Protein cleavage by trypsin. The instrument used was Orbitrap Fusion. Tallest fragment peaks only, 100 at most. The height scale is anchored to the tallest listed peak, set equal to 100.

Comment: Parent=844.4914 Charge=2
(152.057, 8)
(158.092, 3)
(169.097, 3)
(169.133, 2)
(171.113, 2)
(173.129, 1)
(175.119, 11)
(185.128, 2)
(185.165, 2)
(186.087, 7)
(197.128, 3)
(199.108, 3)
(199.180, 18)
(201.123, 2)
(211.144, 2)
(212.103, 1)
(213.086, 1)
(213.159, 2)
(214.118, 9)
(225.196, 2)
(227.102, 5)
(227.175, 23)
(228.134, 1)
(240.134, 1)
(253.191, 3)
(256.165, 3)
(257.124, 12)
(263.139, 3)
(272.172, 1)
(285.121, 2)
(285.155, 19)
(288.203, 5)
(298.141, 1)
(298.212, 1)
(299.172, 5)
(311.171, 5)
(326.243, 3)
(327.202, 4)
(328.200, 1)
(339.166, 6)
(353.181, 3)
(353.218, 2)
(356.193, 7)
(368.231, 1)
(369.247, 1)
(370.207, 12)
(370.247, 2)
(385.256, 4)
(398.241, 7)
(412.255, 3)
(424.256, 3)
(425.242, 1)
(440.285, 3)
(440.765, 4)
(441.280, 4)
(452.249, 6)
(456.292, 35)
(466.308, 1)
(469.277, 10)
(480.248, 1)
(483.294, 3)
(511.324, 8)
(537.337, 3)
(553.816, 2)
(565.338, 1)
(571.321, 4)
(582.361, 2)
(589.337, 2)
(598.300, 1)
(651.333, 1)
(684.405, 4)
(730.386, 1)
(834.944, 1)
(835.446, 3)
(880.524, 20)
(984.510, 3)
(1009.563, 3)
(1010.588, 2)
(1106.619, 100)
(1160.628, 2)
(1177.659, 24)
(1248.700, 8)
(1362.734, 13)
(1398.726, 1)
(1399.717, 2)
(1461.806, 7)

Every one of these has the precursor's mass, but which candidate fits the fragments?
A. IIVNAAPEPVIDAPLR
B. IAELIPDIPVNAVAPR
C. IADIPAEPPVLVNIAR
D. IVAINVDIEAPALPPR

Pick A, IIVNAAPEPVIDAPLR. The matched b and y ions number 21 for A, 3 for B, 3 for C and 6 for D.

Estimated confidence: confident, 99%
Ions assigned: 158.092 y1-NH3+; 169.097 int. AP; 169.133 int. PV-CO; 175.119 y1+; 185.165 int. IV-CO; 186.087 int. NA; 197.128 int. PV; 199.108 int. PE-CO; 199.180 a2+; 211.144 int. PL; 213.159 int. IV; 214.118 int. VN; 227.102 int. PE; 227.175 b2+; 240.134 int. AAP; 257.124 int. NAA; 285.155 int. VNA; 288.203 y2+; 298.141 int. APE; 326.243 b3+; 327.202 int. IVN; 356.193 int. VNAA; 368.231 y3-NH3+; 385.256 y3+; 398.241 int. IVNA; 425.242 int. PVID; 440.285 b4+; 440.765 y8++; 456.292 y4+; 511.324 b5+; 553.816 y10++; 565.338 b6-NH3+; 571.321 y5+; 582.361 b6+; 589.337 y11++; 651.333 int. PEPVID; 684.405 y6+; 880.524 y8+; 1009.563 y9+; 1106.619 y10+; 1160.628 y11-NH3+; 1177.659 y11+; 1248.700 y12+; 1362.734 y13+; 1461.806 y14+